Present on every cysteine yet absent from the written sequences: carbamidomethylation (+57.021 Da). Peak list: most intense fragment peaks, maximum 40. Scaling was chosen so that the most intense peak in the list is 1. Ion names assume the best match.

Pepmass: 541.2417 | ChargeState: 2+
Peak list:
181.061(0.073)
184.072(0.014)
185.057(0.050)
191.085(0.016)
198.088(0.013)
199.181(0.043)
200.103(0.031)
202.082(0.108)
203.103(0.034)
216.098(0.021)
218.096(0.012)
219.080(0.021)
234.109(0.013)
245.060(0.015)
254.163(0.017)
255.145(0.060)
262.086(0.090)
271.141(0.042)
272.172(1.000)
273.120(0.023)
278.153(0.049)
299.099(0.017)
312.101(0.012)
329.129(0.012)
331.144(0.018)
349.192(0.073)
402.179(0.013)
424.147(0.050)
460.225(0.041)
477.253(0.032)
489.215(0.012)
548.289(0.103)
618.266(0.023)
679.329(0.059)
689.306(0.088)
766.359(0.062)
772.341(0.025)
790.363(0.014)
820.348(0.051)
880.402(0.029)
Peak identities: 278.153 (y2 +MK) | 349.192 (y3 +A) | 477.253 (y4 +Q) | 548.289 (y5 +A) | 679.329 (y6 +M) | 766.359 (y7 +S) | 880.402 (y8 +N) | 202.082 (b2 +SN) | 460.225 (y4-NH3) | 489.215 (y9-NH3 2+) | 184.072 (b2-H2O) | 185.057 (b2-NH3) | 299.099 (b3-NH3) | 271.141 (int(AQA)) | 331.144 (int(MAQ)) | 402.179 (int(MAQA))
Peptide: SNNSMAQAMK (high, 99%)
Chemical formula: C41H72N14O16S2
Error: -0.3 ppm
Share of listed intensity explained: 29%
Bond coverage: 7 of 9
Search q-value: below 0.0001
From protein: Charged multivesicular body protein 2a (CHMP2A, O43633)
Protein positions: 95-104
Neutral mass: 1080.469 Da
Order not shown by the fragments: S1-N2, M9-K10

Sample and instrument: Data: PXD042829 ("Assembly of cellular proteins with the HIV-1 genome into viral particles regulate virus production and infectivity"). This one is from Homo sapiens. Recorded for this sample: strain: SupT1; material: whole-cell lysate; dataset: whole-cell proteome. Digestion of the proteins employed trypsin. Acquired on Q Exactive. Processing: isotope clusters collapsed and converted to charge 1; other peaks left as measured.